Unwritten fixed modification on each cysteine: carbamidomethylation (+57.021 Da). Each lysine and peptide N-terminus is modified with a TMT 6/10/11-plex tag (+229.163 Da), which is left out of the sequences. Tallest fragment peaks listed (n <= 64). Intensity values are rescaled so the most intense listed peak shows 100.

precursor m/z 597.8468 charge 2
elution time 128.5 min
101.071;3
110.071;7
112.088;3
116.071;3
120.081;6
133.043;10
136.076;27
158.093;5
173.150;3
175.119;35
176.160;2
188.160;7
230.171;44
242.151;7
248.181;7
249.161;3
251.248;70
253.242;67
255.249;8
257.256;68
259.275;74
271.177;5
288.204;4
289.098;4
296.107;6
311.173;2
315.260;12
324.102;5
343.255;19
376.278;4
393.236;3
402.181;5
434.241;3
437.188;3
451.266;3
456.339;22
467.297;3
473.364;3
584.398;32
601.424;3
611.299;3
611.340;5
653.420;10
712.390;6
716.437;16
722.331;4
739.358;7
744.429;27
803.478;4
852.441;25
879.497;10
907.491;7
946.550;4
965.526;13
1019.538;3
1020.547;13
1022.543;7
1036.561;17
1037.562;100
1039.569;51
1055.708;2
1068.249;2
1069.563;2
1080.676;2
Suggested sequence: LLQCYLR
Certainty: very high, 99%
Modifications: only the fixed ones | Molecular formula: C51[13C]4H92N13[15N]O13S | Calculated monoisotopic mass: 1193.6794 Da | Precursor error: -0.3 ppm | Share of listed intensity explained: 35% | Bonds covered: 6 of 6 | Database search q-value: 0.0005 | Source protein: Sperm-associated antigen 6 (MGAL_10B072896, A0A8B6GL71) | Location: 383-389 | Taxon: Mytilus galloprovincialis | Precursor neutral mass: 1193.679 Da | Stretches of unproven order: none
Ions assigned: y1 at 175.12, y2 at 288.20, y3 at 451.27, y4 at 611.30, y5 at 739.36, y6 at 852.44, b1 at 343.26, b2 at 456.34, b3 at 584.40, b4 at 744.43, b5 at 907.49, y1-NH3 at 158.09, y2-NH3 at 271.18, y3-NH3 at 434.24, y5-NH3 at 722.33, a1 at 315.26, a4 at 716.44, a5 at 879.50, internal LQC at 402.18, internal CYL at 437.19, imm. Q at 101.07, imm. R-NH3 at 112.09, imm. C(cam) at 133.04, imm. Y at 136.08, tag ion at 230.17

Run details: Taxon: Mytilus galloprovincialis. Proteolytic enzyme: trypsin. Instrument | LTQ Orbitrap Elite.